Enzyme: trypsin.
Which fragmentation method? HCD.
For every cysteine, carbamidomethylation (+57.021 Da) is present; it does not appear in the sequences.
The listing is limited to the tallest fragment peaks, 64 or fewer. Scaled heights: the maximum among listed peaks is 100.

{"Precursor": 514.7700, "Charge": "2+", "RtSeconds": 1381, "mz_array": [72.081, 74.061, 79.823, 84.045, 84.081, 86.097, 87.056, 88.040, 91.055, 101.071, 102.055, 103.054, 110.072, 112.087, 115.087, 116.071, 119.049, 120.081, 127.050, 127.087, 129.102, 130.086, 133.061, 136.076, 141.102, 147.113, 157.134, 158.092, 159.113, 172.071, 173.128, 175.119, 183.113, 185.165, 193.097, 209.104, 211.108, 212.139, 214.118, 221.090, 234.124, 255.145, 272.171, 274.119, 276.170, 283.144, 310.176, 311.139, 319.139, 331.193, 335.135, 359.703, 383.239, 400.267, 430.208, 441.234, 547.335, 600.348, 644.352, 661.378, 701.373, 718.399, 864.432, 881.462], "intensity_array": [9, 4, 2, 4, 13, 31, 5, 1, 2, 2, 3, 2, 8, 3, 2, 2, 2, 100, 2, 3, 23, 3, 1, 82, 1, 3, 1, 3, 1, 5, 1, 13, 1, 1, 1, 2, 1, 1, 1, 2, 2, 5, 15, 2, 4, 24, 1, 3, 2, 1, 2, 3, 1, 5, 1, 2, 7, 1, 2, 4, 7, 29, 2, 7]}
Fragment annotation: 175.12 y1 +R | 272.17 y2 +P | 400.27 y3 +K | 547.34 y4 +F | 661.38 y5 +N | 331.19 y5^2 | 718.40 y6 +G | 359.70 y6^2 | 881.46 y7 +Y | 441.23 y7^2 | 311.14 b2 +FY | 158.09 y1-NH3 | 255.15 y2-NH3 | 383.24 y3-NH3 | 644.35 y5-NH3 | 701.37 y6-NH3 | 864.43 y7-NH3 | 283.14 a2 | 172.07 int GN | 193.10 int YG-CO | 221.09 int YG | 276.17 int FK | 319.14 int GNF | 335.14 int YGN | 84.08 imm. K-NH3 | 87.06 imm. N | 112.09 imm. R-NH3 | 120.08 imm. F | 136.08 imm. Y
Top candidate: FYGNFKPR
P(correct): 99%
Elemental formula: C50H69N13O11
Calculated monoisotopic mass: 1027.5240 Da
Error: +1.5 ppm
Share of listed intensity explained: 73%
Bond coverage: 7 of 7
Precursor neutral mass: 1027.525 Da
Peptide ends: one end was not made by the enzyme
Order taken from the database: none